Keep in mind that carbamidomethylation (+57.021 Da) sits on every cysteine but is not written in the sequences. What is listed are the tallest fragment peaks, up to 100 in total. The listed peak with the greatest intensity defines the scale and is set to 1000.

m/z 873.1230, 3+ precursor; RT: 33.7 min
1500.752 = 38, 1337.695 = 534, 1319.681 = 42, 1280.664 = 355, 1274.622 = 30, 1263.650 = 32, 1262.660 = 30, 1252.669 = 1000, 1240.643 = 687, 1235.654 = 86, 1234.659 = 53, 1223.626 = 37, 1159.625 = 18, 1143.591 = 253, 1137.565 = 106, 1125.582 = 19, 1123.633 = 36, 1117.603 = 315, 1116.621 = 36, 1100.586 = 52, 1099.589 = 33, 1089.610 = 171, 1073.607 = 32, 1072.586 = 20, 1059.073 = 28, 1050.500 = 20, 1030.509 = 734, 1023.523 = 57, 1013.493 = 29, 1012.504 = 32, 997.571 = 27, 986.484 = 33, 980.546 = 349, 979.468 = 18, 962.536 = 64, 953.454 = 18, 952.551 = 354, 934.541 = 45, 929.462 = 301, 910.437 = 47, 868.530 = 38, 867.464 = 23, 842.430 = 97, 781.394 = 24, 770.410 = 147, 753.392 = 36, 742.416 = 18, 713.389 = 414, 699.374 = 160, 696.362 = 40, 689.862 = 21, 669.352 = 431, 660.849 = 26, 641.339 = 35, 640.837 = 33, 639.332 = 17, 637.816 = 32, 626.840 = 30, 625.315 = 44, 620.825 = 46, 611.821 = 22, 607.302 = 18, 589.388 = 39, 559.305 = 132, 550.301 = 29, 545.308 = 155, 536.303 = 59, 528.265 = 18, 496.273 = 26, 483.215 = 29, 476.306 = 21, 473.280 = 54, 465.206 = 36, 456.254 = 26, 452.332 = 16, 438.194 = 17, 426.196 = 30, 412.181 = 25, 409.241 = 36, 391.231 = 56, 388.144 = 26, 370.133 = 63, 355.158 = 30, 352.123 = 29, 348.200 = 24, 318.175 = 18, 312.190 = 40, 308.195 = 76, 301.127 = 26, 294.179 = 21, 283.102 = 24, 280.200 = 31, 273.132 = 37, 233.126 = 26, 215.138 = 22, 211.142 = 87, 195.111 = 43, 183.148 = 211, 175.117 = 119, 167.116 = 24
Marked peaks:
y1: 175.117
y4: 473.280
y6: 713.389
y7: 842.430
y8: 929.462
y9: 1030.509
y10: 1143.591
y11: 1240.643
y11^2+: 620.825
y12: 1337.695
y12^2+: 669.352
y13: 1500.752
y18^2+: 1059.073
b4: 388.144
b7: 770.410
b8: 867.464
b9: 980.546
b10: 1117.603
b10^2+: 559.305
b11: 1280.664
b11^2+: 640.837
y4-NH3: 456.254
y6-NH3: 696.362
y9-H2O: 1012.504
y10-H2O: 1125.582
y11-NH3: 1223.626
y11-H2O^2+: 611.821
y12-H2O: 1319.681
y22-H2O^2+: 1235.654
b3-H2O: 283.102
b4-H2O: 370.133
b5-H2O: 483.215
b9-H2O: 962.536
b10-H2O: 1099.589
b10-NH3: 1100.586
b10-H2O^2+: 550.301
b11-H2O: 1262.660
b11-NH3: 1263.650
a7: 742.416
a9: 952.551
a10: 1089.610
a11: 1252.669
internal-PP-CO: 167.116
internal-PI-CO: 183.148
internal-PP: 195.111
internal-PI: 211.142
internal-IT: 215.138
internal-HY-CO: 273.132
internal-PIT-H2O: 294.179
internal-HY: 301.127
internal-PPI: 308.195
internal-PIT: 312.190
internal-PIH: 348.200
internal-PE(me)N: 355.158
internal-PPIT: 409.241
internal-PE(me)NA: 426.196
internal-PPITS: 496.273
internal-PITSE: 528.265
internal-PPITSE: 625.315
b11^2+ iso1: 641.339
Proposed peptide: EGNSILRPIHYPPITSEPE(me)NAIR
Confidence: fairly high, 85%
Modified residues: methylation on E19
Formula: C116H185N33O36
Monoisotopic mass: 2616.3660 Da
Explained intensity: 84%
From protein: 2OG-Fe(II) oxygenase (Fjoh_2839, A5FG14)
Location: 168-190
Species: Flavobacterium johnsoniae

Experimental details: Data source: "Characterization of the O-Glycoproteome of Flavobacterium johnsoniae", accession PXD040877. Organism of origin: Flavobacterium johnsoniae UW101. Experimental condition: strain: UW101; material: soluble fraction; extract: SDS-PAGE gel bands, trypsin digest. Protease for the digest: trypsin. Source instrument: Orbitrap Fusion Lumos.